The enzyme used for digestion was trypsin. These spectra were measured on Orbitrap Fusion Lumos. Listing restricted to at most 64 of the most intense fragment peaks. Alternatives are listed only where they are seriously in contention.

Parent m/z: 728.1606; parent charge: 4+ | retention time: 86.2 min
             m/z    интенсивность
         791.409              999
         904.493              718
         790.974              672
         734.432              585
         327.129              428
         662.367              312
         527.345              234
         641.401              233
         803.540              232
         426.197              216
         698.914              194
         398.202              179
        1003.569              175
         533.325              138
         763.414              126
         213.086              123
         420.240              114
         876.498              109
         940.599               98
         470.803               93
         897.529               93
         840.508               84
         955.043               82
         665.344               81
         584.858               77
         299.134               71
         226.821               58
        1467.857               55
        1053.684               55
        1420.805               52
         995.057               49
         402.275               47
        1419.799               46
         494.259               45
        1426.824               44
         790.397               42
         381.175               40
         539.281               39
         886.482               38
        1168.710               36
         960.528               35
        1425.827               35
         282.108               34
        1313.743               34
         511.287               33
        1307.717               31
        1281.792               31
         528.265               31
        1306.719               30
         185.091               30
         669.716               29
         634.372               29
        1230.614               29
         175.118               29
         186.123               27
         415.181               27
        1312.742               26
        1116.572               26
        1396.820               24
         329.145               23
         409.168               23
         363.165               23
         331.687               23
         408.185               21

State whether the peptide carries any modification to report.
Yes: a TMTpro tag on the N-terminus and a TMTpro tag on K19.

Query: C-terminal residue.
Arginine [R].

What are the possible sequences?
1. (tmtpro)-DLEEIPDNVIADLDIHPVK(tmtpro)R	99%

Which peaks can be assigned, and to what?
y1 at 175.12, y4 at 803.54, y4²⁺ at 402.28, y5 at 940.60, y5²⁺ at 470.80, y6 at 1053.68, y6²⁺ at 527.35, y7 at 1168.71, y7²⁺ at 584.86, y8 at 1281.79, y8²⁺ at 641.40, y9 at 1396.82, y9²⁺ at 698.91, y10 at 1467.86, y10²⁺ at 734.43, y11²⁺ at 790.97, y12²⁺ at 840.51, y13²⁺ at 897.53, y14²⁺ at 955.04, y15²⁺ at 1003.57, b1 at 420.24, b2 at 533.33, b3 at 662.37, b4 at 791.41, b5 at 904.49, b7 at 1116.57, b8 at 1230.61, y15-NH3²⁺ at 995.06, b5-H2O at 886.48, a3 at 634.37, a4 at 763.41, a5 at 876.50, int. PD-CO at 185.09, int. PD at 213.09, int. PDN at 327.13, int. DNV at 329.15, int. ADLD at 415.18, int. PDNV at 426.20, int. PDNVI at 539.28

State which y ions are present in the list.
y1, y4, y5, y6, y7, y8, y9, y10, y11, y12, y13, y14 and y15.

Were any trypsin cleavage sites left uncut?
n = 1; after K19.

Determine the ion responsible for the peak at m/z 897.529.
You are looking at y13²⁺ at m/z 897.529, which corresponds to the last 13 residues (NVIADLDIHPVKR), charge 2+.